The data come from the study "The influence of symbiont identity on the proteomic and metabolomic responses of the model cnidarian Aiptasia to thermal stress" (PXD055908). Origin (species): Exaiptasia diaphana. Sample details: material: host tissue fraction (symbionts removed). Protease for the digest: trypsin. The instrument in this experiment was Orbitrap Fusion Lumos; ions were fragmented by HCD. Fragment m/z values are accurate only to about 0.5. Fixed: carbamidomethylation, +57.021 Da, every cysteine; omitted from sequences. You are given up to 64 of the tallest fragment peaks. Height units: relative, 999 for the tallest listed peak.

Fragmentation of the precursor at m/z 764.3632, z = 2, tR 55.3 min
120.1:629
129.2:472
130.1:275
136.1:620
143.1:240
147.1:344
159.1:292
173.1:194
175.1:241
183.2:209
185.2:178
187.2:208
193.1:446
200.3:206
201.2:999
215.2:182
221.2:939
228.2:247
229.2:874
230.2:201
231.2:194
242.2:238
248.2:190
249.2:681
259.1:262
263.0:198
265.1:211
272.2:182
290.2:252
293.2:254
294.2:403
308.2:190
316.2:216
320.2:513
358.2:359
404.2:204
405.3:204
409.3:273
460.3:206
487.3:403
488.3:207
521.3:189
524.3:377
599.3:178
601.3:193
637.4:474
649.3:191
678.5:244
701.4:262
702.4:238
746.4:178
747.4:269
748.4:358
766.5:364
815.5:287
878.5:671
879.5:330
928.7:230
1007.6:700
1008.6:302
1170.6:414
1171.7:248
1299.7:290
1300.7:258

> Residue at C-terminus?
Lysine, symbol K.

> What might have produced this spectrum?
VEEYEIQIDDFK
Match probability: 0.99
Not ruled out: none

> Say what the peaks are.
201.2 = a2, 229.2 = b2, 1007.6 = y8, 878.5 = y7, 120.1 = imm(F), 136.1 = imm(Y), 637.4 = y5, 129.2 = y1-H2O, 1170.6 = y9, 294.2 = y2, 524.3 = y4, 358.2 = b3, 147.1 = y1, 879.5 = y7 13C, 1008.6 = y8 13C, 1299.7 = y10, 409.3 = y3, 747.4 = y6-H2O, 1300.7 = y10 13C, 1171.7 = y9 13C, 521.3 = b4

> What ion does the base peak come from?
The m/z 201.2 peak is a2, meaning the first 2 residues (VE), charge 1+, minus CO.

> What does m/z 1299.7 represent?
Peak m/z 1299.7 -> y10: the last 10 residues (EYEIQIDDFK), charge 1+.